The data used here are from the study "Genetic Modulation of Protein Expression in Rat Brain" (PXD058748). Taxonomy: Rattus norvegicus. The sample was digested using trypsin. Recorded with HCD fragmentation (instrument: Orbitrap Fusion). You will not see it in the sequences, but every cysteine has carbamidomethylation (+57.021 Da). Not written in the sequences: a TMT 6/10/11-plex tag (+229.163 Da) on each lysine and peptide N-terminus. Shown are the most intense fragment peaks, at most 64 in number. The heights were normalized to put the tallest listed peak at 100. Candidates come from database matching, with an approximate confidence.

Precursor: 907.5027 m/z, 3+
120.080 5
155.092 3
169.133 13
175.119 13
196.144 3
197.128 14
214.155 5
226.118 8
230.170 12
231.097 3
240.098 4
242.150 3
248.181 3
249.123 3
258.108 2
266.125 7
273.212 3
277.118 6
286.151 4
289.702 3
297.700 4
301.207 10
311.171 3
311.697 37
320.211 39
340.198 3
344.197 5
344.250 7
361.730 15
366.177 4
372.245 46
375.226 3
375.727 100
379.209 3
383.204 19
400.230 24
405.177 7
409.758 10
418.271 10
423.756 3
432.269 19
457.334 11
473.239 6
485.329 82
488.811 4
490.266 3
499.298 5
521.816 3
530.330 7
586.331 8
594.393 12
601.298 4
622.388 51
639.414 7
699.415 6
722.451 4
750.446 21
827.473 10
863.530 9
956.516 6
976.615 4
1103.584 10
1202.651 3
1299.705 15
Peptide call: AAIHQILTENTPVFEQLSVPQR
Estimated probability: 99%
Mods: only the fixed ones; Precursor mass error: +0.1 ppm; Share of listed intensity explained: 85%; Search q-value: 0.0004; Precursor neutral mass: 2719.486 Da
Peak labels: imm F at 120.080, internal-PV-CO at 169.133, y1 at 175.119, internal-PV at 197.128, internal-QI-CO at 214.155, internal-PQ at 226.118, intact tag at 230.170, internal-TE at 231.097, internal-EQ-H2O at 240.098, internal-QI at 242.150, internal-FE-CO at 249.123, internal-EQ at 258.108, internal-HQ at 266.125, a1 at 273.212, internal-FE at 277.118, y2-NH3 at 286.151, b1 at 301.207, b4++ at 311.697, internal-PVF at 344.197, a2 at 344.250, b2 at 372.245, b5++ at 375.727, internal-IHQ at 379.209, y3-NH3 at 383.204, y3 at 400.230, internal-FEQ at 405.177, b6-NH3++ at 423.756, b6++ at 432.269, a3 at 457.334, internal-PVFE at 473.239, b3 at 485.329, b7++ at 488.811, y4 at 499.298, b8-H2O++ at 530.330, y5 at 586.331, a4 at 594.393, internal-PVFEQ at 601.298, b4 at 622.388, y6 at 699.415, a5 at 722.451, b5 at 750.446, y7 at 827.473, b6 at 863.530, y8 at 956.516, b7 at 976.615, y9 at 1103.584, y10 at 1202.651, y11 at 1299.705